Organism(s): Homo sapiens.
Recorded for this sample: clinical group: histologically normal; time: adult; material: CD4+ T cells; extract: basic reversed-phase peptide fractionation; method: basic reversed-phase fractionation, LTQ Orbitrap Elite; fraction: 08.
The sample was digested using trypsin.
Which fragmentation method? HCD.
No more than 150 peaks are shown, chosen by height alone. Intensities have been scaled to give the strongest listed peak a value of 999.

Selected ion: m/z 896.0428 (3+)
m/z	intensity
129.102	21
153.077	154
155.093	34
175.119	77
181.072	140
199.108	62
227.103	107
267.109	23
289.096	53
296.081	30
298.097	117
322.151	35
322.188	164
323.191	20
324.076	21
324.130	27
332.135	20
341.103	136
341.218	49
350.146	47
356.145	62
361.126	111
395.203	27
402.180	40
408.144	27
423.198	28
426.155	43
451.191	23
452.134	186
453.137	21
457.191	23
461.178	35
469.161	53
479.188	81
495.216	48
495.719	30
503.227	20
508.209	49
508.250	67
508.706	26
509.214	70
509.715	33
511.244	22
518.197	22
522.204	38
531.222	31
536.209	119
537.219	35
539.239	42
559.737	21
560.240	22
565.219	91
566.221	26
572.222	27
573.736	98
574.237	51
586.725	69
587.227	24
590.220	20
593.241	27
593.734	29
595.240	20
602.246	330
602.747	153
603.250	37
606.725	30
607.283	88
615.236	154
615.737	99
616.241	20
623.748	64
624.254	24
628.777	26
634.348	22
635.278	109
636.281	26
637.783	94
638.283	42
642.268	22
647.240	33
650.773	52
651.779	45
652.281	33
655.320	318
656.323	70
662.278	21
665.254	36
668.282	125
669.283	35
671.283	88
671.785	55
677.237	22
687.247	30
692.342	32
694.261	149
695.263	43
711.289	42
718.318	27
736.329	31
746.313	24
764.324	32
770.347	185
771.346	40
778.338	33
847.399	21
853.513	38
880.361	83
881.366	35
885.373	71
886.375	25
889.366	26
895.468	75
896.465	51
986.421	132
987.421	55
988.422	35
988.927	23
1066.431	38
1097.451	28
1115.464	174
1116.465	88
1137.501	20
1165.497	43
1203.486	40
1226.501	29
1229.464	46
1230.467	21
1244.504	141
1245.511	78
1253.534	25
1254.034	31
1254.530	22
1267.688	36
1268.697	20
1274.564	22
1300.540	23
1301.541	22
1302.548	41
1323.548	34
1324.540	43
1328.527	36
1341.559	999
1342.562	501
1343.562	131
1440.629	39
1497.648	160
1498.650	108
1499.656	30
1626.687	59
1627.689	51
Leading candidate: (+43.01)-HC(+57.02)QLEPDHEGVPEETDDFGEFR - secure, 99%
Modifications: carbamylation on the N-terminus and carbamidomethylation on C2 | Elemental formula: C113H160N32O43S | Calculated mass: 2685.1038 Da | Error: +1.0 ppm | Bond coverage: 17 of 21 | Species: Homo sapiens | Measured neutral mass: 2685.107 Da
Peak annotations:
y1 +R 175.119
y2 +F 322.188
y4 +GE 508.250
y5 +F 655.320
y6 +D 770.347
y7 +D 885.373
y8 +T 986.421
y9 +E 1115.464
y10 +E 1244.504
y11 +P 1341.559
y11^2 671.283
y12 +V 1440.629
y13 +G 1497.648
y14 +E 1626.687
y21^2 1253.534
b1 +(+43.01)-H 181.072
b2 +C(+57.02) 341.103
b3 +Q 469.161
b5 +LE 711.289
b5^2 356.145
b9^2 595.240
b10^2 +G 623.748
y9-H2O 1097.451
y10-H2O 1226.501
y11-H2O 1323.548
y11-NH3 1324.540
y11-H2O^2 662.278
b3-NH3 452.134
b4-NH3 565.219
b5-NH3 694.261
b8-NH3^2 522.204
b9-NH3^2 586.725
b10-NH3 1229.464
b10-NH3^2 615.236
b11-NH3 1328.527
a1 153.077
precursor^2 1343.562
int. EP-CO 199.108
int. EP 227.103
int. HE 267.109
int. C(+57.02)Q 289.096
int. HEG 324.130
int. PDH 350.146
int. C(+57.02)QL 402.180
int. HEGV 423.198
int. PEET 457.191
int. EPDH 479.188
int. C(+57.02)QLE 531.222
int. PDHEG 536.209
int. PEETD 572.222
int. PDHEGV 635.278
int. PEETDD 687.247
y2 13C 323.191
b3-NH3 13C 453.137
b4-NH3 13C 566.221
b9-NH3^2 13C 587.227
b10-NH3^2 13C 615.737
b10-NH3^2 13C2 616.241
b10^2 13C 624.254
int. PDHEGV 13C 636.281
y5 13C 656.323
y11^2 13C 671.785
b5-NH3 13C 695.263
y6 13C 771.346
y7 13C 886.375
y8 13C 987.421
y8 13C2 988.422
y9 13C 1116.465
b10-NH3 13C 1230.467
y10 13C 1245.511
y21^2 13C 1254.034
y21^2 13C2 1254.530
y11 13C 1342.562
y13 13C 1498.650
y13 13C2 1499.656
y14 13C 1627.689